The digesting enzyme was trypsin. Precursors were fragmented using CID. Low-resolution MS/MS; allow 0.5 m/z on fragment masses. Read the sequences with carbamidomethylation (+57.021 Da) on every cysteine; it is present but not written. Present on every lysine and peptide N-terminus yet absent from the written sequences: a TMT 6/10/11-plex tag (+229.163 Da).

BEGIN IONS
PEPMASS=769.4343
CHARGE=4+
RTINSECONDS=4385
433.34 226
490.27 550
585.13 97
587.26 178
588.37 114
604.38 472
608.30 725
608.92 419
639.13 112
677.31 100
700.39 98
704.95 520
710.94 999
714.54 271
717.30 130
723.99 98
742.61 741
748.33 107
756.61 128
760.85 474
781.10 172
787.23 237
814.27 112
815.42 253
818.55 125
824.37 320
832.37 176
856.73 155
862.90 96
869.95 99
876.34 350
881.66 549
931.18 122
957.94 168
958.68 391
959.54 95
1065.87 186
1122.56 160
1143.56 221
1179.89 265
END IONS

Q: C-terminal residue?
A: Lysine (K)

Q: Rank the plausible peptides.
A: YLPSPAKPDPNLYNTLDLNGGK (99%)

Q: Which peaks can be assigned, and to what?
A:
mz,ion
608.30,b7++
490.27,y3
604.38,y4
876.34,b12++
824.37,y13++
714.54,b9++
1179.89,b17++
815.42,y6-NH3 or y13-H2O++
787.23,b5
433.34,y2
1143.56,y9-NH3
1065.87,b15++
587.26,y4-NH3
832.37,y6
957.94,b13++
1122.56,b16++
717.30,y5
700.39,y5-NH3